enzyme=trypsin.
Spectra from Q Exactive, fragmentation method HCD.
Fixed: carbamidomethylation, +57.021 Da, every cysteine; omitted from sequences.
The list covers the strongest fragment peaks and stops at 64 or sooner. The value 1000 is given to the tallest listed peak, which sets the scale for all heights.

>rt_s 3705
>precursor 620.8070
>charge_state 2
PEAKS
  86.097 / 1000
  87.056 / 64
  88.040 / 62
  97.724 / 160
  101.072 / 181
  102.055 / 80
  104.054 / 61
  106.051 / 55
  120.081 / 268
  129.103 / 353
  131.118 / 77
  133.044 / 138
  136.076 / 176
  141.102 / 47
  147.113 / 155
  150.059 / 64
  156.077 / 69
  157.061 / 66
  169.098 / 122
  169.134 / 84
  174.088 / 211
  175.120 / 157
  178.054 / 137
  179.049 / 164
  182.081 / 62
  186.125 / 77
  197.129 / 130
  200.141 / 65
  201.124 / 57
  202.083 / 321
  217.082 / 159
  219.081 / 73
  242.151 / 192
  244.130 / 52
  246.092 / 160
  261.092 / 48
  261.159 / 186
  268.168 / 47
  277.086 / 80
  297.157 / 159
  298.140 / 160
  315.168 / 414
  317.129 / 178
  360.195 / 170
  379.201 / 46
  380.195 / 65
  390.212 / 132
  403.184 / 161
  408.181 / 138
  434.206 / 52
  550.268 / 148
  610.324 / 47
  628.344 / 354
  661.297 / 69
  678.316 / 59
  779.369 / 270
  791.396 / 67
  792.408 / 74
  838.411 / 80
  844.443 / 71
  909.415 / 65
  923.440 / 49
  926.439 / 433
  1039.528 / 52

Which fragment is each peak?
- 86.097: Imm-L/I
- 87.056: a1
- 101.072: Imm-Q
- 104.054: Imm-M
- 120.081: Imm-F
- 129.103: y1-H2O
- 147.113: y1
- 174.088: a2
- 201.124: int SL
- 202.083: b2
- 244.130: y2-NH3
- 261.159: y2
- 297.157: b3-H2O
- 298.140: b3-NH3
- 315.168: b3
- 317.129: int QGM
- 434.206: int FTQG
- 550.268: y5
- 661.297: y6-NH3
- 779.369: y7
- 909.415: y8-NH3
- 926.439: y8
- 1039.528: y9

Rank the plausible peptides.
* NSLFTQGMTNK | 99%

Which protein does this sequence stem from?
Sodium/potassium-transporting ATPase subunit alpha (NEMVEDRAFT_v1g186331, A7S6M1), residues 986 to 996.

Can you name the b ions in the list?
b2 and b3.